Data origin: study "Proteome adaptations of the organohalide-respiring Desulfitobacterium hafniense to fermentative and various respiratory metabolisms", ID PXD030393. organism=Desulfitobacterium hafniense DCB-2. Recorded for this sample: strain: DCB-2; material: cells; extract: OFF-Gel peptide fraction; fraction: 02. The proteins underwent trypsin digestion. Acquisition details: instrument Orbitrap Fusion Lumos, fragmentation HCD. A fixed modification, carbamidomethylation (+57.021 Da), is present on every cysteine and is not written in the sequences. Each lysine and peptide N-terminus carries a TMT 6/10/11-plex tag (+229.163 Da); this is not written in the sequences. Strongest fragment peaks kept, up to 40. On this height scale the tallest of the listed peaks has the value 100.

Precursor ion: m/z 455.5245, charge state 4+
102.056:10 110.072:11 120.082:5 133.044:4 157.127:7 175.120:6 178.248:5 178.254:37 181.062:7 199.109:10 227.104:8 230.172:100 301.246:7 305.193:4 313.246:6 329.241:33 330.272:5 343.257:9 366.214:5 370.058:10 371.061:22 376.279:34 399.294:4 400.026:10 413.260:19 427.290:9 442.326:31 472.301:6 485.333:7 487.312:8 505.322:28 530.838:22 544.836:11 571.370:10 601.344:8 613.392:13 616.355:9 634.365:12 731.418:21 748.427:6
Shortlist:
  VIECKPEEK | high, 99%
Calculated monoisotopic mass: 1818.0530 Da
Matched intensity: 56%
Bonds covered: 7 of 8
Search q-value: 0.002
From protein: 4-hydroxy-3-methylbut-2-enyl diphosphate reductase (ispH, B8G2Q3)
Species: Desulfitobacterium hafniense
Residues whose order the peaks leave open: C4-K5
Ions assigned: y1 +K = 376.279; y2 +E = 505.322; y3 +E = 634.365; y4 +P = 731.418; y4++ = 366.214; b1 +V = 329.241; b2 +I = 442.326; b3 +E = 571.370; b5++ +CK = 544.836; y2-H2O = 487.312; y3-H2O = 616.355; a1 = 301.246; Imm-E = 102.056; Imm-C(cam) = 133.044; whole tag = 230.172